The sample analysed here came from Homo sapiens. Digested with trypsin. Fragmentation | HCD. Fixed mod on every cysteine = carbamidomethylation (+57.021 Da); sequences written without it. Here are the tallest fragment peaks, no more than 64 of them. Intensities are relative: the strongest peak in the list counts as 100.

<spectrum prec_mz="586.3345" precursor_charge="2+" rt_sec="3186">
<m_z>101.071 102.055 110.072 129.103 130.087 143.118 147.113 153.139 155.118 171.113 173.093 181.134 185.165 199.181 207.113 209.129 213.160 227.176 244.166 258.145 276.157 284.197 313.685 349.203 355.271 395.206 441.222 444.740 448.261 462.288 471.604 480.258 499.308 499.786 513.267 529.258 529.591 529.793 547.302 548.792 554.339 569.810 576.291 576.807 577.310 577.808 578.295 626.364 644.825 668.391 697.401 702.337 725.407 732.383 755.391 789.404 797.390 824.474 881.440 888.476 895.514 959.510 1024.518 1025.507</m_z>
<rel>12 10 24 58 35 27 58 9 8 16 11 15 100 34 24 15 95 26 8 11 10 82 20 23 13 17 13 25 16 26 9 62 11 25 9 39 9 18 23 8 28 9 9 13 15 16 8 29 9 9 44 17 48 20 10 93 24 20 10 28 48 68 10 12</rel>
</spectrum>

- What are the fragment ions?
  147.113 y1 +K; 547.302 y4 +PRM[Oxidation]; 732.383 y6 +GQ; 789.404 y7 +G; 395.206 y7²⁺; 888.476 y8 +V; 444.740 y8²⁺; 959.510 y9 +A; 480.258 y9²⁺; 529.793 y10²⁺ +V; 213.160 b2 +LV; 284.197 b3 +A; 129.103 y1-H2O; 130.087 y1-NH3; 725.407 y7-CH4SO; 824.474 y8-CH4SO; 895.514 y9-CH4SO; 448.261 y9-CH4SO²⁺; 185.165 a2; 554.339 precursor-CH4SO²⁺; 143.118 int VA-CO; 171.113 int VA; 529.258 int QPRM[Oxidation]; 101.071 Imm-Q

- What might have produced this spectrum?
  LVAVGGQPRM[Oxidation]K
How sure: 99%

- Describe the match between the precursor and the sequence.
  A theoretical m/z of 586.3344 puts the error at +0.1 ppm.

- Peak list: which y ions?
  y1, y4, y6, y7, y8, y9 and y10.